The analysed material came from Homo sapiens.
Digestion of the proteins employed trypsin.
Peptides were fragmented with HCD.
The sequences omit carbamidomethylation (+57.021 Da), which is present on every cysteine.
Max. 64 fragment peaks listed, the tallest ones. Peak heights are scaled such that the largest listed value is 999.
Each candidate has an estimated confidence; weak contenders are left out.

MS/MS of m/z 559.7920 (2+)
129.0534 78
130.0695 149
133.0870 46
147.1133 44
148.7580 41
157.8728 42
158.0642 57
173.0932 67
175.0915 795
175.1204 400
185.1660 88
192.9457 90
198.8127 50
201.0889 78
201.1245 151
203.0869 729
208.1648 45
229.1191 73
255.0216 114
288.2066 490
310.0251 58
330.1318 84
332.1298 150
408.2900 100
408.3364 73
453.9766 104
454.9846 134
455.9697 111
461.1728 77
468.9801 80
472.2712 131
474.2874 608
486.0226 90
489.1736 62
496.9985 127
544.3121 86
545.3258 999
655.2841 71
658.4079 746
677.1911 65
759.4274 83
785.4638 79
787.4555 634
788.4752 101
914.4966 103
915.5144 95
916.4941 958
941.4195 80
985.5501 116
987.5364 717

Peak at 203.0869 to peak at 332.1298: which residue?
A gap of 129.0429 fits glutamate (E), residue mass 129.0426.

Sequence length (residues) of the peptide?
Peptide length = 9 residues.

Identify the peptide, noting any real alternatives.
MAEQ[+0.9840]LAWLR
Estimated probability: 99%

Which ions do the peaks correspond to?
mz,ion
173.0932,int AE-CO
175.0915,a2
175.1204,y1
201.0889,int AE
203.0869,b2
288.2066,y2
330.1318,int AEQ[+0.9840]
332.1298,b3
461.1728,b4
474.2874,y3
545.3258,y4
658.4079,y5
787.4555,y6
916.4941,y7
987.5364,y8

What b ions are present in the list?
b2, b3 and b4.

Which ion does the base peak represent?
m/z 545.3258 is y4: the last 4 residues (AWLR), charge 1+.